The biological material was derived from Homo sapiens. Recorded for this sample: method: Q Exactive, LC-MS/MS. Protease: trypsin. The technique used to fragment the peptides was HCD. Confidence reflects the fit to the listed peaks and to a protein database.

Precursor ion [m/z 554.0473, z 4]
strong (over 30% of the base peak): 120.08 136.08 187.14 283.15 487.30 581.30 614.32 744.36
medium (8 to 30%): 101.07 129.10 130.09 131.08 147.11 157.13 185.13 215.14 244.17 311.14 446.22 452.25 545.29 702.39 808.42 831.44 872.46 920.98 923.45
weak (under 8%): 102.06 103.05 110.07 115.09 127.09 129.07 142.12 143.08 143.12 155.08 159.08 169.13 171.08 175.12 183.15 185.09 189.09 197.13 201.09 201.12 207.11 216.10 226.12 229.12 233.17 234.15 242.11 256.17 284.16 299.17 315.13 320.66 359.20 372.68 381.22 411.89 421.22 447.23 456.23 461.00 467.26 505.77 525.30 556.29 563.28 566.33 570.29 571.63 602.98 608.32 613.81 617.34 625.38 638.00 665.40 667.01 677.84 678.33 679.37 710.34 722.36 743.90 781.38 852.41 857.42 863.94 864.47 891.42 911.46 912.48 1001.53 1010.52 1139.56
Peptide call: TLSAPQEERISAVESQPSRK
Probability: 99%
Molecular formula: C92H157N29O34
Monoisotopic mass: 2212.1448 Da
Mass error: +6.9 ppm
Neutral mass: 2212.160 Da
Order not shown by the fragments: T1-L2, R9-S11, A12-V13, S15-Q16, S18-R19
Explained peaks:
* 101.07 = Imm-Q
* 102.06 = Imm-E
* 129.10 = y1-H2O
* 130.09 = y1-NH3
* 131.08 = int. SA-CO
* 147.11 = y1
* 159.08 = int. SA
* 185.09 = int. PS
* 187.14 = a2
* 197.13 = b2-H2O
* 201.12 = int. LS
* 215.14 = b2
* 216.10 = int. SQ
* 226.12 = int. PQ
* 229.12 = int. VE
* 284.16 = b3-H2O
* 299.17 = y5-H2O^2+
* 452.25 = b5-H2O
* 487.30 = y4
* 581.30 = b6-NH3
* 614.32 = y16^3+
* 638.00 = y17^3+
* 667.01 = y18^3+
* 679.37 = y12^2+
* 702.39 = y6
* 710.34 = b7-NH3
* 743.90 = y13^2+
* 808.42 = y14^2+
* 831.44 = y7
* 863.94 = b16^2+
* 872.46 = y15^2+
* 912.48 = b17^2+
* 920.98 = y16^2+
* 1001.53 = y9